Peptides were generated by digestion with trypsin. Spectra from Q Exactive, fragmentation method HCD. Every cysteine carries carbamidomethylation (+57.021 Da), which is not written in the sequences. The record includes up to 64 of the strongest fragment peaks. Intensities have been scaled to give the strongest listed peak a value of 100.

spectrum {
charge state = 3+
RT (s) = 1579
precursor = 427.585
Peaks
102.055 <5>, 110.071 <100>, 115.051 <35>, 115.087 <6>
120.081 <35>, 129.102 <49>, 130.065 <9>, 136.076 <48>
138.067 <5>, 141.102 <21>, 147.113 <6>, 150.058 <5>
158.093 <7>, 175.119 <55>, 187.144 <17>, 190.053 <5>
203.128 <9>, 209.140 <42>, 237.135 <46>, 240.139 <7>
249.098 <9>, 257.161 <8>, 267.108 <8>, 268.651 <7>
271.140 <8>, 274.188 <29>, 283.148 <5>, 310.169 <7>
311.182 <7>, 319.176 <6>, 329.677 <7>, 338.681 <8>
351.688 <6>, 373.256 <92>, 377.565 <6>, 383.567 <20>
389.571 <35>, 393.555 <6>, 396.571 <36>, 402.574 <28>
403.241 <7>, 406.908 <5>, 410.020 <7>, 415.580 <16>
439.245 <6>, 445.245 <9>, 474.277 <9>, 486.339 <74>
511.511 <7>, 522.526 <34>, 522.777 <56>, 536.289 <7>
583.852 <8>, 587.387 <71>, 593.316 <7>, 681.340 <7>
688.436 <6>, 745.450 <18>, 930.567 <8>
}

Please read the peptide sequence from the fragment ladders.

The precursor at m/z 427.585 with charge 3+ has a neutral mass of 1279.733 Da.

Take water plus a proton (19.018) as the start and read the y series from the C-terminus:
y1 175.119: +156.101 = R
y2 274.188: +99.069 = V
y3 373.256: +99.068 = V
y4 486.339: +113.083 = L/I
y5 587.387: +101.048 = T
y6 688.436: +101.049 = T
y7 745.450: +57.014 = G
Mass difference, last y ion to MH+: 535.29 = a gap, not read here

b ladder (N-terminus first), start = proton (1.007):
b2 237.135: +236.128 = a gap consistent with H + V
b4 536.289: +299.154 = a gap consistent with L/I + W
b5 593.316: +57.027 = G

Putting the steps together: (236.128 Da)(299.154 Da)GTTLVVR. This is not a full sequence. Each L may be isoleucine.

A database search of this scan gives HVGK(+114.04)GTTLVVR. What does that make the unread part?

236.128 = HV (calculated 236.127)
299.154 = GK(+114.04) (calculated 299.159)
Total: 1279.736 Da calculated, 1279.733 Da from the precursor.

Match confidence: 0.99
Annotated peaks:
  175.119 y1
  274.188 y2
  373.256 y3
  486.339 y4
  587.387 y5
  688.436 y6
  745.450 y7
  237.135 b2
  536.289 b4
  268.651 b4++
  593.316 b5
  158.093 y1-NH3
  257.161 y2-NH3
  338.681 b6-H2O++
  209.140 a2
  110.071 H immonium